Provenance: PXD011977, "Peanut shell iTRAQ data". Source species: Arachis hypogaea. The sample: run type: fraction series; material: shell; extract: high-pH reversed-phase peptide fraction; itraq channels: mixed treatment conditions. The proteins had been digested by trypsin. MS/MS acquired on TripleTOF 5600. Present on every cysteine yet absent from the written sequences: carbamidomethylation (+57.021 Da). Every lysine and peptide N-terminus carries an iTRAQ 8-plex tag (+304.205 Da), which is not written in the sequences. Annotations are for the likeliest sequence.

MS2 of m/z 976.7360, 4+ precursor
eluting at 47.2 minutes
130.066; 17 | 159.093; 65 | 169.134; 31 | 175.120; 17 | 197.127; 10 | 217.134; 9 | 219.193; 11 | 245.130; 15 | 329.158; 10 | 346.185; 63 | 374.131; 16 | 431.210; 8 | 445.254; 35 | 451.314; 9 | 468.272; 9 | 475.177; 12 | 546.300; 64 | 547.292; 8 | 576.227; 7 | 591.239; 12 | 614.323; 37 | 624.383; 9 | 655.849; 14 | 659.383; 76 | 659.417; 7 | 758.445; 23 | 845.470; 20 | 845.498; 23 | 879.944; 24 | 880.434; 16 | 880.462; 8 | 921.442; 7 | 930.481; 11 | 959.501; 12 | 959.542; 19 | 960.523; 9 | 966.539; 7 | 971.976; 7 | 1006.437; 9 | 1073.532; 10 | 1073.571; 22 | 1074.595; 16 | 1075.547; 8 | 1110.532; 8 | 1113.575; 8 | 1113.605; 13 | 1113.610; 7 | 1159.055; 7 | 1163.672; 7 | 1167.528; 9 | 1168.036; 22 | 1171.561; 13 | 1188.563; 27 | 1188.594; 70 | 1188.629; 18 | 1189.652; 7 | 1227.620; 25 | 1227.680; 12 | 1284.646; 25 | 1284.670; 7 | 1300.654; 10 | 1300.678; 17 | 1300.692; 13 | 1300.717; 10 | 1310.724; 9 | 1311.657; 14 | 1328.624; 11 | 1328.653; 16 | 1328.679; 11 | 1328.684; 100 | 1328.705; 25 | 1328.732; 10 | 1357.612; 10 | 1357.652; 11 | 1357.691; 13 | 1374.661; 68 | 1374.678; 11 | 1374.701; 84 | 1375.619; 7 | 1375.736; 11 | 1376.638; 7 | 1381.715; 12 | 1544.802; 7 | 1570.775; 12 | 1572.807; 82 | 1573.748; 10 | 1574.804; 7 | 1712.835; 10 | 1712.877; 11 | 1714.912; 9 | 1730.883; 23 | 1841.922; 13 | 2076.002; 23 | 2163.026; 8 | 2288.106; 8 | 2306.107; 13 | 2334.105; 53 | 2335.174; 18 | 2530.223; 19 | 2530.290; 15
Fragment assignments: 175.120 y1 | 346.185 y3 | 445.254 y4 | 546.300 y5 | 659.383 y6 | 758.445 y7 | 845.470 y8 | 959.542 y9 | 1073.571 y10 | 1188.594 y11 | 1374.678 y12 | 1570.775 y14 | 1073.532 y20++ | 468.272 b1 | 624.383 b2 | 966.539 b6 | 1113.605 b7 | 1227.620 b8 | 614.323 b8++ | 1328.684 b9 | 1572.807 b11 | 879.944 b12++ | 930.481 b13++ | 2076.002 b15 | 2163.026 b16 | 1110.532 b17++ | 2334.105 b18 | 2530.223 b20 | 1573.748 b25++ | 329.158 y3-NH3 | 1171.561 y11-NH3 | 1357.652 y12-NH3 | 1311.657 b9-NH3 | 655.849 b9-H2O++ | 1841.922 b13-H2O | 971.976 b14-H2O++ | 1159.055 b18-NH3++ | 1300.692 a9 | 2306.107 a18 | 169.134 internal-PV-CO | 197.127 internal-PV | 217.134 internal-PF-CO | 245.130 internal-PF | 374.131 internal-N(deam)SGN | 431.210 internal-PFW | 159.093 immonium W
Assignment: YRPSSAFNTPFWTTN(deam)SGNPVWN(deam)NNSVLTVGNR
Conf.: about even
Other possibilities: YRPSSAFNTPFWTTN(deam)SGNPVWNNN(deam)SVLTVGNR, less likely
These differ only in where the modification sits.
Organism: Arachis hypogaea